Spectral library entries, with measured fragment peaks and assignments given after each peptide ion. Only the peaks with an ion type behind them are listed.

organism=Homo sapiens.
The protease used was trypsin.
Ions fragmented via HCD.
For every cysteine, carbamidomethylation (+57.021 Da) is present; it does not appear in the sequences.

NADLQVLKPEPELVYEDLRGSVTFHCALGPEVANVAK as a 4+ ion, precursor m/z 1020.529
186.088;15 [b2]
218.150;16 [y2]
301.115;15 [b3]
414.199;16 [b4]
542.259;20 [b5]
624.300;11 [b6-NH3]
641.327;44 [b6]
683.353;18 [y13++]
709.380;11 [y20+++]
737.385;13 [b7-NH3]
754.411;25 [b7]
827.464;54 [y8]
884.486;100 [y9]
951.161;18 [b25+++]
991.172;15 [y27+++]
997.570;44 [y10]
1004.505;34 [b26+++]
1016.278;21 [precursor-NH3++++]
1016.527;34 [precursor-NH3++++ M+1]
1016.777;44 [precursor-NH3++++ M+2]
1028.184;46 [b27+++]
1065.880;41 [b28+++]
1068.607;45 [y11]
1084.887;28 [b29+++]
1109.236;23 [y30+++]
1109.572;52 [y30+++ M+1]
1146.932;14 [y31+++]
1147.266;43 [y31+++ M+1]
1160.253;14 [b31+++]
1216.956;12 [b33+++]
1222.631;10 [y33+++]
1228.638;41 [y12]
1254.971;13 [b34+++]
1255.302;35 [b34+++ M+1]
1267.130;9 [y23++]
1284.174;10 [b23++]
1357.709;35 [b24++]
1426.237;11 [b25++]
1486.256;9 [y27++]
1599.306;16 [y29++]
ID confidence: very high